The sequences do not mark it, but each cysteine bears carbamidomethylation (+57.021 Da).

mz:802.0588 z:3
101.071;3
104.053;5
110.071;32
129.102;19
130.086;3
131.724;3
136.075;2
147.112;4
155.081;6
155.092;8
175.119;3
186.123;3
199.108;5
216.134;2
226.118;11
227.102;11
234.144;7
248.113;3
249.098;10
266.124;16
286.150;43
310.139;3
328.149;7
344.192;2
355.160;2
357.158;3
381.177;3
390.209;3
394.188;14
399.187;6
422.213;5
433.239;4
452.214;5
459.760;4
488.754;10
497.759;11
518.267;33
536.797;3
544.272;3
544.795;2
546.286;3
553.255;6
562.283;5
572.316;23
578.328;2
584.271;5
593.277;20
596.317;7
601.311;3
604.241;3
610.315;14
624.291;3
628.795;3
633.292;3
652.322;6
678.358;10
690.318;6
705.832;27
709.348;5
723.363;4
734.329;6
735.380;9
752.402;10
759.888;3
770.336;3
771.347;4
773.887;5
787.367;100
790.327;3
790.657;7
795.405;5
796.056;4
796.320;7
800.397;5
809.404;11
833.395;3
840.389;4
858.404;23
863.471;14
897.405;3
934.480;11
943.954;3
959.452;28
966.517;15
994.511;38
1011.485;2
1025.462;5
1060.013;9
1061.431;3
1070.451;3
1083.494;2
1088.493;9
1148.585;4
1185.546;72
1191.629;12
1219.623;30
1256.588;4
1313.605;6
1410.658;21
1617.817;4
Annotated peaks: 104.05 immonium M, 155.08 internal-PG, 175.12 y1, 186.12 internal-GK, 199.11 internal-PT, 226.12 internal-PGA, 227.10 internal-PE, 286.15 b2, 310.14 internal-PET-H2O, 328.15 internal-PET, 355.16 internal-GAPE, 357.16 internal-MPGA, 390.21 y4, 394.19 y9++, 399.19 internal-APET, 452.21 internal-PGAPE, 488.75 b9-H2O++, 497.76 b9++, 518.27 y6, 546.29 b10++, 578.33 internal-PPPTGK, 584.27 y13-H2O++, 593.28 y13++, 601.31 b12-H2O++, 610.32 b12++, 628.80 y14++, 633.29 y7, 678.36 b6, 690.32 y8, 705.83 y16++, 723.36 b14++, 735.38 b7, 770.34 y9-NH3, 771.35 y17++, 773.89 b15++, 787.37 y9, 796.06 precursor-H2O+++, 800.40 b16-H2O++, 809.40 b16++, 840.39 y10-H2O, 858.40 y10, 863.47 b8, 943.95 b19++, 959.45 y11, 966.52 a9, 994.51 b9, 1011.49 y22++, 1060.01 y23++, 1088.49 y12, 1148.59 b11, 1185.55 y13, 1191.63 a12, 1219.62 b12, 1256.59 y14, 1313.61 y15, 1410.66 y16
Plausible peptides:
1) (ac)-SRPPPTGKMPGAPETAPGDGAGASR 99%
Modified residues: acetylation on the N-terminus
Calculated mass: 2403.1601 Da
Error: -2.3 ppm
Intensity explained: 73%
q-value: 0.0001
Taxon: Homo sapiens

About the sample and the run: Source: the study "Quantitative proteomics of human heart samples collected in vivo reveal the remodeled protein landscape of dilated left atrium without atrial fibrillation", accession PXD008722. The sample is from Homo sapiens. The digestion used trypsin. MS/MS on Q Exactive, fragmentation by HCD.